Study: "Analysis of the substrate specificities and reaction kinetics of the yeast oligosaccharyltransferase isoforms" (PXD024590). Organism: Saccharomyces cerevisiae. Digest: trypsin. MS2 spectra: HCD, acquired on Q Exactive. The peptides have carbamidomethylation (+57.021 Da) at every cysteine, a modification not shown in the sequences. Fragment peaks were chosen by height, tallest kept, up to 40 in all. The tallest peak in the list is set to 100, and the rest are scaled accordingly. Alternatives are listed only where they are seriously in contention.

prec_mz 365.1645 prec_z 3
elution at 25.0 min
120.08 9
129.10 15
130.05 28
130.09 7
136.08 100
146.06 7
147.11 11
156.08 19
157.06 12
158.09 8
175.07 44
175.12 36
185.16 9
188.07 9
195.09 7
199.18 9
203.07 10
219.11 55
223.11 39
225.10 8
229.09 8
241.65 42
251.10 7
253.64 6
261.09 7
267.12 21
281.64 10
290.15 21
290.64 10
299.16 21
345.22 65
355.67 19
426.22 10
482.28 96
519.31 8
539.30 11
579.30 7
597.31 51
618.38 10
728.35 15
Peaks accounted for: 136.08: immonium Y, 158.09: y1-NH3, 175.07: a2, 175.12: y1, 195.09: internal HG, 203.07: b2, 223.11: internal SY-CO, 241.65: y4++, 251.10: internal SY, 290.64: y5-NH3++, 299.16: y5++, 345.22: y3, 482.28: y4, 597.31: y5, 728.35: y6
Likeliest peptide: DSYMN[+0.9840]HGLR, 99%
Elemental formula: C45H68N14O16S; Calculated mass: 1092.4658 Da; Matched intensity: 62%; Bond coverage: 6 of 8; Protein: Phosphatidylethanolamine N-methyltransferase (CHO2, P05374); Precursor neutral mass: 1092.472 Da